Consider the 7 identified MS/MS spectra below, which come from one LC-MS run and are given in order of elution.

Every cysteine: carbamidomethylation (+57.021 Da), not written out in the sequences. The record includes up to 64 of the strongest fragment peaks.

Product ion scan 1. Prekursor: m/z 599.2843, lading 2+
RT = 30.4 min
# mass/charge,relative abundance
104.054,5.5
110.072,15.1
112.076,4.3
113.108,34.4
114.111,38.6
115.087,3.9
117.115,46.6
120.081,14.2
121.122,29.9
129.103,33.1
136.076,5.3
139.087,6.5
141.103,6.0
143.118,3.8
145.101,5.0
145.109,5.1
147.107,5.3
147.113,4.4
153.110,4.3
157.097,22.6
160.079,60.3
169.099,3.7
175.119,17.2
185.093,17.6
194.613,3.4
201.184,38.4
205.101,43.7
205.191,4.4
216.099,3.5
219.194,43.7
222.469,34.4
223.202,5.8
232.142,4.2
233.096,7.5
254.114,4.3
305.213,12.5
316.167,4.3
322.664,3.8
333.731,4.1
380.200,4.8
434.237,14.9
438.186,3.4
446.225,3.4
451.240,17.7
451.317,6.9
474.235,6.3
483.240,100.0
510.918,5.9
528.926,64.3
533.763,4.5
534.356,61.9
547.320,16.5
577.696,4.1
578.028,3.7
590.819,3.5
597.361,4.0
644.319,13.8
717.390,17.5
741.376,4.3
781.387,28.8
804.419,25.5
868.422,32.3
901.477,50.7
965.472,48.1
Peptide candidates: {"MTPSSM[+15.9949]LTTGR": "confident, 99%"}
Labelled peaks:
y1: 175.119
y2: 232.142
y4: 434.237
y5: 547.320
y7: 781.387
y8: 868.422
y9: 965.472
y9++: 483.240
y10++: 533.763
b2: 233.096
y7-CH4SO: 717.390
y8-CH4SO: 804.419
y9-CH4SO: 901.477
y9-CH4SO++: 451.240
y9-H2O++: 474.235
a2: 205.101
immonium M: 104.054

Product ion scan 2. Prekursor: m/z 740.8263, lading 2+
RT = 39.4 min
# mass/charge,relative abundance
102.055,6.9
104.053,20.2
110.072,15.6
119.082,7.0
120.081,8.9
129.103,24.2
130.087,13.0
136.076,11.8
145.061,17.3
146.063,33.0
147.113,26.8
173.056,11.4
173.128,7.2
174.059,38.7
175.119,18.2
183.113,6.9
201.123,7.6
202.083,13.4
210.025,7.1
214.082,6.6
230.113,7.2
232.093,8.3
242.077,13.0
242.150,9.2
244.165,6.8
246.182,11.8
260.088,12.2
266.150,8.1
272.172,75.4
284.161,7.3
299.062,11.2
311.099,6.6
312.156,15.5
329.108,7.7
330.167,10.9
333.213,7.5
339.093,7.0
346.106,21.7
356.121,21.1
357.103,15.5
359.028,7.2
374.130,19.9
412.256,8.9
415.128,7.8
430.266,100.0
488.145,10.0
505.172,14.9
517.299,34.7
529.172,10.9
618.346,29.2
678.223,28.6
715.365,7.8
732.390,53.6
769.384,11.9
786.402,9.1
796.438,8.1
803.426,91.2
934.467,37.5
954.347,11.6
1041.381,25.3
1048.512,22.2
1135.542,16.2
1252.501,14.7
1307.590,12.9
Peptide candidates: {"[+43.0058]-MNGSNMANTSPSVK": "confident, 99%"}
Labelled peaks:
y1: 147.113
y2: 246.182
y3: 333.213
y4: 430.266
y5: 517.299
y6: 618.346
y7: 732.390
y8: 803.426
y9: 934.467
y10: 1048.512
y11: 1135.542
y1-H2O: 129.103
y1-NH3: 130.087
y4-H2O: 412.256
y7-NH3: 715.365
y8-NH3: 786.402
internal GS: 145.061
internal SN: 202.083
internal PSV-H2O: 266.150
internal PSV: 284.161
immonium M: 104.053

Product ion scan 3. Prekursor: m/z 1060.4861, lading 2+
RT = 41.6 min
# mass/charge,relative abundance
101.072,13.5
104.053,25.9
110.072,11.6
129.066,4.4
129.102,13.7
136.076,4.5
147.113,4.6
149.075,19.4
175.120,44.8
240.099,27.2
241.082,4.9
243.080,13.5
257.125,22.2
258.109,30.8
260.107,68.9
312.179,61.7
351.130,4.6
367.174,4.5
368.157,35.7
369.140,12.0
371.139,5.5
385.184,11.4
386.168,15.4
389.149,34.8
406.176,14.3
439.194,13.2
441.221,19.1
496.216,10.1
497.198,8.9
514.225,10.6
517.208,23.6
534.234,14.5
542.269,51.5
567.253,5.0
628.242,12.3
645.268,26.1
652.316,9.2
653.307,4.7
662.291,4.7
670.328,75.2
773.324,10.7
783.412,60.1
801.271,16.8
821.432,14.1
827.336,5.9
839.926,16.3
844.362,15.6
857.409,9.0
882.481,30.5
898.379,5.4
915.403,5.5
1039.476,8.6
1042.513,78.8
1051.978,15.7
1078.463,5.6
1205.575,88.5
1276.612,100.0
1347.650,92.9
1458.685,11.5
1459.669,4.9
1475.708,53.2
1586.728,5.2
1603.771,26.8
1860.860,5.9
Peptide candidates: {"MQEQQQAAYCVIQTEHR": "confident, 99%"}
Labelled peaks:
y1: 175.120
y2: 312.179
y3: 441.221
y4: 542.269
y5: 670.328
y6: 783.412
y7: 882.481
y8: 1042.513
y9: 1205.575
y10: 1276.612
y11: 1347.650
y12: 1475.708
y13: 1603.771
y15: 1860.860
b2: 260.107
b3: 389.149
b4: 517.208
b5: 645.268
b6: 773.324
b7: 844.362
b8: 915.403
b9: 1078.463
y5-H2O: 652.316
y5-NH3: 653.307
y12-NH3: 1458.685
y13-NH3: 1586.728
y14-H2O++: 857.409
b2-NH3: 243.080
b3-H2O: 371.139
b5-NH3: 628.242
b7-NH3: 827.336
b8-NH3: 898.379
precursor-NH3++: 1051.978
internal QE-H2O: 240.099
internal QQ: 257.125
internal QE: 258.109
internal TEH: 368.157
internal QQQ: 385.184
internal QEQ: 386.168
internal QTEH: 496.216
internal QEQQ: 514.225
immonium Q: 101.072
immonium M: 104.053
immonium H: 110.072
immonium Y: 136.076

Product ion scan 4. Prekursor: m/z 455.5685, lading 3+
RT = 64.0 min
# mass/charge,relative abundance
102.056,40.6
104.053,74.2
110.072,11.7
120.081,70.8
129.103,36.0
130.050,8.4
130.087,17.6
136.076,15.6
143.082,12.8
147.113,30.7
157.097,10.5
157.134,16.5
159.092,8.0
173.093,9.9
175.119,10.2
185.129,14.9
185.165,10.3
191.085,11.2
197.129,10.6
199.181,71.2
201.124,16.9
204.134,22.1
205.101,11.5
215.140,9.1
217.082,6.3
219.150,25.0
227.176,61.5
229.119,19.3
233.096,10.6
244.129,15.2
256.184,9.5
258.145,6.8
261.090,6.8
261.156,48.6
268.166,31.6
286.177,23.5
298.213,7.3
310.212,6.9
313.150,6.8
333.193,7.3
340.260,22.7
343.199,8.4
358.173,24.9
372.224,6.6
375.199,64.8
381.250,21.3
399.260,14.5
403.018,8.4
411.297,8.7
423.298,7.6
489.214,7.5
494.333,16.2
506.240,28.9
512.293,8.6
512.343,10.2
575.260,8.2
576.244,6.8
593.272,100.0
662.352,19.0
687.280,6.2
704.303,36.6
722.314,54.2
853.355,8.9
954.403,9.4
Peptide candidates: {"LLLATMESMNGGK": "confident, 99%"}
Labelled peaks:
y1: 147.113
y2: 204.134
y3: 261.156
y4: 375.199
y5: 506.240
y6: 593.272
y7: 722.314
y8: 853.355
y9: 954.403
b2: 227.176
b3: 340.260
b4: 411.297
b5: 512.343
y1-H2O: 129.103
y1-NH3: 130.087
y3-NH3: 244.129
y4-NH3: 358.173
y5-NH3: 489.214
y6-H2O: 575.260
y6-NH3: 576.244
y7-H2O: 704.303
b5-H2O: 494.333
a2: 199.181
internal LA-CO: 157.134
internal AT: 173.093
internal LA: 185.129
internal TM-CO: 205.101
internal ES: 217.082
internal TM: 233.096
internal ME: 261.090
internal LAT-H2O: 268.166
internal LAT: 286.177
internal LLA: 298.213
internal LLAT: 399.260
immonium E: 102.056
immonium M: 104.053

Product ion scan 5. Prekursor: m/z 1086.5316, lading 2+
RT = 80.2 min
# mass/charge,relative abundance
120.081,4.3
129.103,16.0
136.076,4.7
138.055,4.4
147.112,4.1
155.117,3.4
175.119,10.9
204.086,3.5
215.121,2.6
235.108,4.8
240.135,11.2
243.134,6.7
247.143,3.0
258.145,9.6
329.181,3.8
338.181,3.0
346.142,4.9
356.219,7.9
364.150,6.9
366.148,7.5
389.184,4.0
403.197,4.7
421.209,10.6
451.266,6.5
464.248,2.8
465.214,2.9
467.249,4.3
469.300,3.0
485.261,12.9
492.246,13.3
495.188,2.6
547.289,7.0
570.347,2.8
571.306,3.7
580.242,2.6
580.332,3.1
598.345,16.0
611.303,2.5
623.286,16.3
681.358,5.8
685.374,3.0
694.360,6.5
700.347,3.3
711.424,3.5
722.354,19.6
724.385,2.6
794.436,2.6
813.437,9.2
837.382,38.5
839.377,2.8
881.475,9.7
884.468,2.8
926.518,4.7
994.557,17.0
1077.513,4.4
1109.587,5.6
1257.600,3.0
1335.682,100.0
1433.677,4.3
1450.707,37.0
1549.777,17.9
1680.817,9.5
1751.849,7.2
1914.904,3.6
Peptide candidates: {"KEYAMVDPEDISITELYR": "confident, 99%"}
Labelled peaks:
y1: 175.119
y2: 338.181
y3: 451.266
y5: 681.358
y6: 794.436
y7: 881.475
y8: 994.557
y9: 1109.587
y11: 1335.682
y12: 1450.707
y13: 1549.777
y14: 1680.817
y15: 1751.849
y16: 1914.904
b2: 258.145
b3: 421.209
b4: 492.246
b5: 623.286
b6: 722.354
b7: 837.382
y10-NH3++: 611.303
y12-NH3: 1433.677
b2-H2O: 240.135
b3-H2O: 403.197
a4: 464.248
a6: 694.360
internal YA: 235.108
internal EL: 243.134
internal MVD: 346.142
internal EYA: 364.150
internal YAM: 366.148
internal YAMV: 465.214
internal EYAM: 495.188
immonium Y: 136.076

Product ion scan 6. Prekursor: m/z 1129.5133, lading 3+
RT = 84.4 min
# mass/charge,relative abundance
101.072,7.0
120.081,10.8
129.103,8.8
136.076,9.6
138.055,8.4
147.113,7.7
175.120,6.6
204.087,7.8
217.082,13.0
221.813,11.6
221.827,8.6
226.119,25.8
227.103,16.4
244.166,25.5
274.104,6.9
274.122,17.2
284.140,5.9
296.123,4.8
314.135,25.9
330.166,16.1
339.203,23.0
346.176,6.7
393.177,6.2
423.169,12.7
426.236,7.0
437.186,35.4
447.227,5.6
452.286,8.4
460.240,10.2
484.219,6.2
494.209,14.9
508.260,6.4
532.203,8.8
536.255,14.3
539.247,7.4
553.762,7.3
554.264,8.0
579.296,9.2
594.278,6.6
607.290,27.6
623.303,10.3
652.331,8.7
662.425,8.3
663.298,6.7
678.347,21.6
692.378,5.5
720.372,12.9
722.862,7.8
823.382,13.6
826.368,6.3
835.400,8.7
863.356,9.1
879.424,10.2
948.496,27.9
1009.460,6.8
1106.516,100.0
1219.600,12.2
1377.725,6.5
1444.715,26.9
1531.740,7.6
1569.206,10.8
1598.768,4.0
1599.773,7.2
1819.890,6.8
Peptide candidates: {"SEGFELYNNSTQNGSPESPQLPWAEYSEPK selected as M+1": "fairly confident, 85%"}
Labelled peaks:
y1: 147.113
y2: 244.166
y4: 460.240
y5: 623.303
y7: 823.382
y8: 1009.460
y9: 1106.516
y9++: 553.762
y10: 1219.600
y12: 1444.715
y12++: 722.862
y13: 1531.740
y15++: 879.424
b2: 217.082
b3: 274.104
b6: 663.298
b7: 826.368
y1-H2O: 129.103
b5-H2O: 532.203
internal SPE-H2O: 296.123
internal SPE: 314.135
internal PQL: 339.203
internal SPQL: 426.236
internal GFEL: 447.227
internal PWAE: 484.219
internal PESPQ: 539.247
internal PESPQL: 652.331
immonium Q: 101.072
immonium F: 120.081
immonium Y: 136.076
y9++ M+1: 554.264

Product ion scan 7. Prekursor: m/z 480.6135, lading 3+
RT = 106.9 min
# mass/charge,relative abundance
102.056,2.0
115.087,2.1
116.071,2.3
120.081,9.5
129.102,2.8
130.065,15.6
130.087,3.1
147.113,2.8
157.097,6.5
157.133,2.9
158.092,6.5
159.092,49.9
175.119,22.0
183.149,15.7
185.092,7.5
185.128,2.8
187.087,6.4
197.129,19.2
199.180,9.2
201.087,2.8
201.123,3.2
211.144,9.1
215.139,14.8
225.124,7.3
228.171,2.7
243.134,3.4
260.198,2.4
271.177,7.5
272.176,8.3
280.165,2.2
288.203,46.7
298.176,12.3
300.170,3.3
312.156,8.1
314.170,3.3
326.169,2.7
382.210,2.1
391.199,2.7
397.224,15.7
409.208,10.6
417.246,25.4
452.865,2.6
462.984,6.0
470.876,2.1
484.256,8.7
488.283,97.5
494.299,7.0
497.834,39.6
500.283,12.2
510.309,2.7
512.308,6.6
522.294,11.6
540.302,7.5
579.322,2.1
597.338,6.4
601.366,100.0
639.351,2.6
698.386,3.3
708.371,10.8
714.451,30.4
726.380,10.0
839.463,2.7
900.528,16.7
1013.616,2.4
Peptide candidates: {"ELSPLWLLAELR": "confident, 99%"}
Labelled peaks:
y1: 175.119
y2: 288.203
y3: 417.246
y4: 488.283
y5: 601.366
y6: 714.451
y7: 900.528
y8: 1013.616
b2: 243.134
b5: 540.302
b6: 726.380
b7: 839.463
y1-NH3: 158.092
y2-NH3: 271.177
b2-H2O: 225.124
b3-H2O: 312.156
b4-H2O: 409.208
b5-H2O: 522.294
b6-H2O: 708.371
a1: 102.056
a2: 215.139
a5: 512.308
a6: 698.386
internal SP-CO: 157.097
internal LA-CO: 157.133
internal PL-CO: 183.149
internal SP: 185.092
internal LA: 185.128
internal AE: 201.087
internal LS: 201.123
internal PL: 211.144
internal LW-CO: 272.176
internal LSP-H2O: 280.165
internal LSP: 298.176
internal LW: 300.170
internal LAE: 314.170
internal PLW: 397.224
internal SPLW: 484.256
internal PLWL: 510.309
immonium W: 159.092

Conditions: The analysed material came from Homo sapiens. Sample details: material: kidney tissue; method: LC-MS/MS, Q Exactive HF. The digesting enzyme was trypsin. For these spectra the fragmentation method was HCD.